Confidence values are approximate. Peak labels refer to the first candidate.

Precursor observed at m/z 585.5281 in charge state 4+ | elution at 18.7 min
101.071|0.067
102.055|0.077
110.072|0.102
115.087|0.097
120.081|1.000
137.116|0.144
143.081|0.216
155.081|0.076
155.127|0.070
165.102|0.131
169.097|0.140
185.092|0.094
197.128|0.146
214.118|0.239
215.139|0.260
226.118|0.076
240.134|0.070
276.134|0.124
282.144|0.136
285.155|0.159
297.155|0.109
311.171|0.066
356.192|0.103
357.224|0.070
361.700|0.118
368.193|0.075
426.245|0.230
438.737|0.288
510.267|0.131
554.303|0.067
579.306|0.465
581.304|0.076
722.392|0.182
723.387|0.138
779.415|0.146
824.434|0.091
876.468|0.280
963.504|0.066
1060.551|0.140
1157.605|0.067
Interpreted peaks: Imm-F 120.081 | a_2 215.139 | y_1-H2O 137.116 | y_6 723.387 | Imm-H 110.072 | y_7 824.434 | a_1 102.055 | y_3 357.224 | y_1 155.127 | Imm-Q 101.071
Candidate peptides: {"ELFQTPDHTEESTTDDK[Label:13C(6)15N(2)]TTK[Label:13C(6)15N(2)]": "about even"}
Measured neutral mass: 2338.083 Da

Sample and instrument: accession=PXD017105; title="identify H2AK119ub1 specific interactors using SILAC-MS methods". This sample is of Homo sapiens origin. Conditions of this sample: strain: HEK293T; material: nuclear extract pull-down; extract: mononucleosome pull-down, in-gel digest; bait: H2AK119ub1 mononucleosome and unmodified H2A mononucleosome mixed. Proteolysis: trypsin. Mass spectrometer Q Exactive, fragmentation HCD.